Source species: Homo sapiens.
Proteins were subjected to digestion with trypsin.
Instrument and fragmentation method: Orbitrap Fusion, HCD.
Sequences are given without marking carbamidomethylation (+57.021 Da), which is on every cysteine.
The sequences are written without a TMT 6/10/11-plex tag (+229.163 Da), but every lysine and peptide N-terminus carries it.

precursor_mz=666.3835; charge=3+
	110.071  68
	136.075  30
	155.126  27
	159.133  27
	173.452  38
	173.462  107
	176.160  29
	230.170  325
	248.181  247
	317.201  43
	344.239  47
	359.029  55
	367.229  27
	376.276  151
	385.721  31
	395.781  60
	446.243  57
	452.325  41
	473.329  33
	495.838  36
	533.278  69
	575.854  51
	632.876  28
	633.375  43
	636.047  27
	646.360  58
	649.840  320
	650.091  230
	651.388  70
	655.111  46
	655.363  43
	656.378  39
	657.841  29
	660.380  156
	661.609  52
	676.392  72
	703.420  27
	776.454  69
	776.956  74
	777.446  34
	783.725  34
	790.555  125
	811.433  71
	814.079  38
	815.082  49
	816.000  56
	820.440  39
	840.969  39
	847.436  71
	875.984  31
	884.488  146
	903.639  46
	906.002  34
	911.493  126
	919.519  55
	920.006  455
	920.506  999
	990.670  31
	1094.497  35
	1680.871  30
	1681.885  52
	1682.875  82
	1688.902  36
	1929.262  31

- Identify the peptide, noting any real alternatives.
  * SESLSNCSIGKK [almost certain, 99%]

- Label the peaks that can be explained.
  376.28,y1
790.56,y3
395.78,y3++
903.64,y4
452.33,y4++
990.67,y5
495.84,y5++
575.85,y6++
632.88,y7++
676.39,y8++
776.45,y10++
840.97,y11++
317.20,b1
446.24,b2
533.28,b3
646.36,b4
847.44,b6
1094.50,b8
811.43,b11++
660.38,p-H2O+++
230.17,tag ion
776.96,y10++ isotope